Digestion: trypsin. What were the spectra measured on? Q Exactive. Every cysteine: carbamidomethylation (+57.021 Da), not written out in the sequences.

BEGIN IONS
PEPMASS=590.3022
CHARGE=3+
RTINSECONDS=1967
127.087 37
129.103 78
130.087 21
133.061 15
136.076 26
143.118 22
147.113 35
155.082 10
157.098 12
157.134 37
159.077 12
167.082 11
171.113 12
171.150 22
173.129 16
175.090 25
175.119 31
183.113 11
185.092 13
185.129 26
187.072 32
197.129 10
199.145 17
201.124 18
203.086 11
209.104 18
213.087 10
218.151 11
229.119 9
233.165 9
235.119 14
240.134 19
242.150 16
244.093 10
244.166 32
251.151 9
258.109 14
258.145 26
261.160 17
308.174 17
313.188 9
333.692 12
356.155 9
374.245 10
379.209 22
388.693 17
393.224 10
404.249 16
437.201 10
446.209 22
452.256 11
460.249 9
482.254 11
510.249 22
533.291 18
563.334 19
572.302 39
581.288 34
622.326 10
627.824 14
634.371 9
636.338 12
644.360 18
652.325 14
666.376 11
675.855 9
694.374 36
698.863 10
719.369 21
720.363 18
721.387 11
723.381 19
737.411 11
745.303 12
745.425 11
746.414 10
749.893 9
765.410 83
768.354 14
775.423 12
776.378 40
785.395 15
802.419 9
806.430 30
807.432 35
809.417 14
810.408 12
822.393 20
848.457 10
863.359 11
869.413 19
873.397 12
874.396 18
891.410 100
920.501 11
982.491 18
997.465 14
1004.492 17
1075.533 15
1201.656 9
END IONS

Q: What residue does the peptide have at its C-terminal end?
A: Lysine [K].

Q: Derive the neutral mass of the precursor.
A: 1767.885 Da, obtained as 3 × (m/z − 1.00728).

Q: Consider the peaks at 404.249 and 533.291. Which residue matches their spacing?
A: A gap of 129.042 fits glutamate (E), residue mass 129.043.

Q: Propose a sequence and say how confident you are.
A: AMGIHAIAIDGGEEKEK 99%

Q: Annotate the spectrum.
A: 147.113 is y(1) +K, 404.249 is y(3) +KE, 533.291 is y(4) +E, 719.369 is y(6) +GE, 776.378 is y(7) +G, 388.693 is y(7)^2, 891.410 is y(8) +D, 446.209 is y(8)^2, 1004.492 is y(9) +I, 1075.533 is y(10) +A, 698.863 is y(13)^2 +HAI, 203.086 is b(2) +AM, 510.249 is b(5) +GIH, 581.288 is b(6) +A, 694.374 is b(7) +I, 765.410 is b(8) +A, 129.103 is y(1)-18, 130.087 is y(1)-17, 258.145 is y(2)-18, 873.397 is y(8)-18, 874.396 is y(8)-17, 437.201 is y(8)-18^2, 175.090 is a(2), 482.254 is a(5), 666.376 is a(7), 737.411 is a(8), 244.093 is int. GGE, 308.174 is int. GIH, 379.209 is int. GIHA, 393.224 is int. HAIA

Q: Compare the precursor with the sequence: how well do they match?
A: Calculated m/z 590.3015 implies an error of +1.3 ppm.

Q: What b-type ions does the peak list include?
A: b2, b5, b6, b7 and b8.